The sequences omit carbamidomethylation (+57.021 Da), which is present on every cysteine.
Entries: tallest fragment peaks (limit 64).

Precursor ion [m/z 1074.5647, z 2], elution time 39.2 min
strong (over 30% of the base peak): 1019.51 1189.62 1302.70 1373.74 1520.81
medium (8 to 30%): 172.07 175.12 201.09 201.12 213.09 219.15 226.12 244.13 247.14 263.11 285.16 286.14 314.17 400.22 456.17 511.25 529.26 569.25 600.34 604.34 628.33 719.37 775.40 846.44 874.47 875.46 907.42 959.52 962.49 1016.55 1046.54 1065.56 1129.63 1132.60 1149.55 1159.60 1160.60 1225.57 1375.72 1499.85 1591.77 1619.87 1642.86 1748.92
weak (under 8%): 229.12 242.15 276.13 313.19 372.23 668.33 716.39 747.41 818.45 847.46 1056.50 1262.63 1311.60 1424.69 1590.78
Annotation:
175.12 y1
604.34 y5
719.37 y6
818.45 y7
875.46 y8
962.49 y9
1019.51 y10
1132.60 y11
1189.62 y12
1302.70 y13
1373.74 y14
1520.81 y15
1619.87 y16
1748.92 y17
244.13 b2
400.22 b4
529.26 b5
628.33 b6
775.40 b7
846.44 b8
959.52 b9
1016.55 b10
1129.63 b11
226.12 b2-H2O
511.25 b5-H2O
372.23 a4
747.41 a7
1065.56 precursor-H2O^2+
201.12 int. VE-CO
219.15 int. VF-CO
229.12 int. VE
242.15 int. QL
247.14 int. VF
Ranked matches:
- DKGVEVFALGIGSGVDTSQLR (prob. 0.99)
Modified residues: none; Formula: C93H154N26O32; Theoretical neutral mass: 2147.1222 Da; Bond coverage: 15 of 20; Precursor neutral mass: 2147.115 Da; Order taken from the database: D1-K2, G3-V4, T17-L20

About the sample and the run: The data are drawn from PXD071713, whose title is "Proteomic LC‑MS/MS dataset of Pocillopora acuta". Derived from Pocillopora acuta. Recorded for this sample: material: whole larvae (pool of 10); time: planula larva. Protein cleavage by trypsin. MS instrument: Q Exactive HF | fragmentation: HCD.